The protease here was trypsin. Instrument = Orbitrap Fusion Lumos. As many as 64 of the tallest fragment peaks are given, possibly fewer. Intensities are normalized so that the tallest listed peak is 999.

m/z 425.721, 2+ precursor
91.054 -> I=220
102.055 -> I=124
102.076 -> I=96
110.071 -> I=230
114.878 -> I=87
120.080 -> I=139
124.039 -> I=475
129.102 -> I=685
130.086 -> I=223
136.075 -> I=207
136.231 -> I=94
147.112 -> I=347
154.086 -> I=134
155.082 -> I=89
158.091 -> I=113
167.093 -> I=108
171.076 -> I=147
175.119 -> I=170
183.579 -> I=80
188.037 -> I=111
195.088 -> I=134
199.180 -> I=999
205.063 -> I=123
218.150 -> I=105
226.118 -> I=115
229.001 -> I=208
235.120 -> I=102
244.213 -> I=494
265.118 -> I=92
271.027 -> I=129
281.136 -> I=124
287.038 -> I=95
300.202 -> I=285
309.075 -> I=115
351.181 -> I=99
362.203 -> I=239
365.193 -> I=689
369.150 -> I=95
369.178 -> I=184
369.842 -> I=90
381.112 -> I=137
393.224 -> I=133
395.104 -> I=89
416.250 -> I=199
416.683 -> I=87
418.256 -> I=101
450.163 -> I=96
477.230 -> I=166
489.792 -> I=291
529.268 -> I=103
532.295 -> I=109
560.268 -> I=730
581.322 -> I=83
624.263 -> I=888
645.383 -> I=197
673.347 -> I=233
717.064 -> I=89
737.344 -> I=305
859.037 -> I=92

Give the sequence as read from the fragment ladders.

Precursor record: m/z 425.721 | charge 2+ | neutral mass 849.427 Da.

y series, C-terminal residue first, counted from water plus a proton (19.018):
y1 147.112: +128.094 = K
y2 218.150: +71.038 = A
y4 362.203: +144.053 = a gap that fits G + S (order open)
y5 477.230: +115.027 = D
y6 624.263: +147.033 = M(+15.99)
y7 737.344: +113.081 = L/I
Beyond the last y ion, up to the whole peptide (MH+): 113.09 = L/I

Putting the steps together: LLM[Oxidation]D<144.053>AK. This is not a full sequence. L is written for L/I.

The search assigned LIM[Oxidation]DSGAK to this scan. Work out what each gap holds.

The gap of 144.053 is SG, calculated 144.053.
Its calculated mass is 849.427 Da, and the precursor gives 849.427.

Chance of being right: 0.99
Peak labels:
- 147.112: y1
- 218.150: y2
- 362.203: y4
- 477.230: y5
- 624.263: y6
- 737.344: y7
- 369.178: y7++
- 129.102: y1-H2O
- 130.086: y1-NH3
- 560.268: y6-CH4SO
- 673.347: y7-CH4SO
- 199.180: a2